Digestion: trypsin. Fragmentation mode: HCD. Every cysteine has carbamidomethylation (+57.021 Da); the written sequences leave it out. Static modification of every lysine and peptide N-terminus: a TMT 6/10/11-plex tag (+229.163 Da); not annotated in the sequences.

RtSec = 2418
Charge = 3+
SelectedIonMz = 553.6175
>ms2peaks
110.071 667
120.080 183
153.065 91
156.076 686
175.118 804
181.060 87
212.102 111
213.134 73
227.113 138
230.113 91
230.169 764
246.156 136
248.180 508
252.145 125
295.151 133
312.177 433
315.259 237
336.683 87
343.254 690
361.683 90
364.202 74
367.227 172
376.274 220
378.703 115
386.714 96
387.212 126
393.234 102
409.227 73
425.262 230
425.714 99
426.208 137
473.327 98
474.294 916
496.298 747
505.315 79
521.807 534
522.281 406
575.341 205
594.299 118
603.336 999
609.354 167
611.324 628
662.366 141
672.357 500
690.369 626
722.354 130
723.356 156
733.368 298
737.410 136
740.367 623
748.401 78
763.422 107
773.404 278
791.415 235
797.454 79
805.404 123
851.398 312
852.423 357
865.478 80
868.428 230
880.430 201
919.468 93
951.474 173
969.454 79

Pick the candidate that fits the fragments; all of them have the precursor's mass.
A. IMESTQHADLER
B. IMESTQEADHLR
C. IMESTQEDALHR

Best fit: C
Per candidate, the matched b and y ions number 9 for A, 12 for B and 14 for C.

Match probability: 99%
Fragment matches: 603.336 = b3 | 474.294 = b2 | 175.118 = y1 | 230.169 = intact tag | 496.298 = y4 | 343.254 = b1 | 110.071 = immonium H | 611.324 = y5 | 690.369 = b4 | 740.367 = y6 | 672.357 = b4-H2O | 312.177 = y2 | 851.398 = y7-NH3 | 773.404 = b5-H2O | 315.259 = a1 | 791.415 = b5 | 425.262 = y3 | 868.428 = y7 | 575.341 = a3 | 295.151 = y2-NH3 | 722.354 = y6-H2O | 594.299 = y5-NH3 | 212.102 = int TQ-H2O | 763.422 = a5 | 425.714 = y7-H2O^2 | 919.468 = b6 | 230.113 = int TQ | 361.683 = y6-H2O^2 | 213.134 = y3^2